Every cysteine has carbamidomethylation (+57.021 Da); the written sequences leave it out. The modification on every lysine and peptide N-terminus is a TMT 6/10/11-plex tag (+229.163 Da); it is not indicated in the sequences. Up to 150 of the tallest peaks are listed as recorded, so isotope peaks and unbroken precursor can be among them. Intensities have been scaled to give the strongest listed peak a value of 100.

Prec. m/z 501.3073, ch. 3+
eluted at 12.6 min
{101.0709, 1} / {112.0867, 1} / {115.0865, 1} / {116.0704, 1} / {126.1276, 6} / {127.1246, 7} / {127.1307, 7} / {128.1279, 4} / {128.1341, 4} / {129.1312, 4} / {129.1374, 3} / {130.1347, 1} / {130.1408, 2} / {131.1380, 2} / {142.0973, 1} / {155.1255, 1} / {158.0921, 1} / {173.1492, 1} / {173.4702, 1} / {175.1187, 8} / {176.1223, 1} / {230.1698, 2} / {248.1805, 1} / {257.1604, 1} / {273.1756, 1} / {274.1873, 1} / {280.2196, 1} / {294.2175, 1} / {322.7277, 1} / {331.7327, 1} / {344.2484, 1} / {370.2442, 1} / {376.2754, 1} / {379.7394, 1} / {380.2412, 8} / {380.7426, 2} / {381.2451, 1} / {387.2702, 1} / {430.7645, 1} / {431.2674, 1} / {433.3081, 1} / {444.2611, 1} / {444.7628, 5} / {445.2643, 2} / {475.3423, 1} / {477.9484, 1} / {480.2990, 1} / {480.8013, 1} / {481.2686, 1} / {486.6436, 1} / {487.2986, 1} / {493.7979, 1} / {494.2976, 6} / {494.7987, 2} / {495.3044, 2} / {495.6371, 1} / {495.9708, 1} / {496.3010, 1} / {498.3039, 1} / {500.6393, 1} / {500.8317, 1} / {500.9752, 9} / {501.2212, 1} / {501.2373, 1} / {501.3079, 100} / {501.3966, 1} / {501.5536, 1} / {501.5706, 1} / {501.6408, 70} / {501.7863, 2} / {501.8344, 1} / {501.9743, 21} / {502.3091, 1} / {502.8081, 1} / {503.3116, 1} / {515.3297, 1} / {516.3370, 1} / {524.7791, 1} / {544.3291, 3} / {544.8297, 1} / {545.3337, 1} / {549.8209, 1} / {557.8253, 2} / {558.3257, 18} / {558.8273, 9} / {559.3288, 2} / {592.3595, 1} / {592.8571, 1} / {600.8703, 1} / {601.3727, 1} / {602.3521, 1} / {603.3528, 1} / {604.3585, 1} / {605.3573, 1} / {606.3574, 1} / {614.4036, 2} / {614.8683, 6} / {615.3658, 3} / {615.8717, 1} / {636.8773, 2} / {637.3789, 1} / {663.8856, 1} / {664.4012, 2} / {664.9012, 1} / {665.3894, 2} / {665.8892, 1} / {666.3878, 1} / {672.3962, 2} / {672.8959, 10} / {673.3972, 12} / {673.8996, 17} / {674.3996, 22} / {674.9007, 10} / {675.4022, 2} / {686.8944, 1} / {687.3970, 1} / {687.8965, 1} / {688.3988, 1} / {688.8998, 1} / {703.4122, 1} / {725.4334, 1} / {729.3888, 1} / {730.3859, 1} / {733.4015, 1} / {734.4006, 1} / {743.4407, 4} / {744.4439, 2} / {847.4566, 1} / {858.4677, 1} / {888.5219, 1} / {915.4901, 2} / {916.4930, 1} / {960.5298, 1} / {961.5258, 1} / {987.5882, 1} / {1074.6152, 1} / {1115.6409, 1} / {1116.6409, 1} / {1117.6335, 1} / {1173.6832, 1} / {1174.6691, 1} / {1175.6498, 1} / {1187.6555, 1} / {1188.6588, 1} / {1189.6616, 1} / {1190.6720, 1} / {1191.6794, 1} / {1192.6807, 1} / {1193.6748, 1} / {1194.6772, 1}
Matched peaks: 175.1187 is y1, 274.1873 is y2, 387.2702 is y3, 515.3297 is y4, 614.4036 is y5, 743.4407 is y6, 858.4677 is y7, 915.4901 is y8, 294.2175 is b1(2+), 322.7277 is b2(2+), 380.2412 is b3(2+), 888.5219 is b4, 444.7628 is b4(2+), 987.5882 is b5, 494.2976 is b5(2+), 1115.6409 is b6, 558.3257 is b6(2+), 614.8683 is b7(2+), 664.4012 is b8(2+), 158.0921 is y1-17, 257.1604 is y2-17, 370.2442 is y3-17, 498.3039 is y4-17, 725.4334 is y6-18, 501.3079 is parent(3+), 101.0709 is imm Q, 112.0867 is imm R-17, 230.1698 is whole tag, 126.1276 is tag reporter, 127.1246 is tag reporter, 127.1307 is tag reporter, 128.1279 is tag reporter, 128.1341 is tag reporter, 129.1312 is tag reporter, 129.1374 is tag reporter, 130.1347 is tag reporter, 130.1408 is tag reporter, 131.1380 is tag reporter, 176.1223 is y1 M+1, 380.7426 is b3(2+) M+1, 381.2451 is b3(2+) M+2, 445.2643 is b4(2+) M+1, 494.7987 is b5(2+) M+1, 495.3044 is b5(2+) M+2, 516.3370 is y4 M+1, 558.8273 is b6(2+) M+1, 559.3288 is b6(2+) M+2, 615.3658 is b7(2+) M+1, 615.8717 is b7(2+) M+2, 664.9012 is b8(2+) M+1, 744.4439 is y6 M+1, 916.4930 is y8 M+1, 1116.6409 is b6 M+1
Proposed peptide: KGDEVQIVR
Probability correct: 99%
Molecular formula: C60[13C]8H118N16[15N]2O19
Theoretical neutral mass: 1500.9030 Da
Precursor mass error: -1.9 ppm
Explained intensity: 51%
Bond coverage: 8 of 8
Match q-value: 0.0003
Protein match: 60S ribosomal protein L26-like protein (CTHT_0007360, G0RYN9)
Residues the ladder does not order: none

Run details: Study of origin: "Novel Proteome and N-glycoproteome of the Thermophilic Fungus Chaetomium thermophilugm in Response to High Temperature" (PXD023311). The analysed material came from Thermochaetoides thermophila. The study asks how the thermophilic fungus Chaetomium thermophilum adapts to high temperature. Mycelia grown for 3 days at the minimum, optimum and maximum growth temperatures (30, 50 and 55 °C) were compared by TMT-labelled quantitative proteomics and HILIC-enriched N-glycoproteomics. The sample: strain: CGMCC 3.17990; material: mycelium; medium: CCM medium; time: 3 days growth; temperature: 30, 50 and 55 °C mixed in one TMT set; fraction: 1. Protease: trypsin. Instrument: Q Exactive Plus, HCD.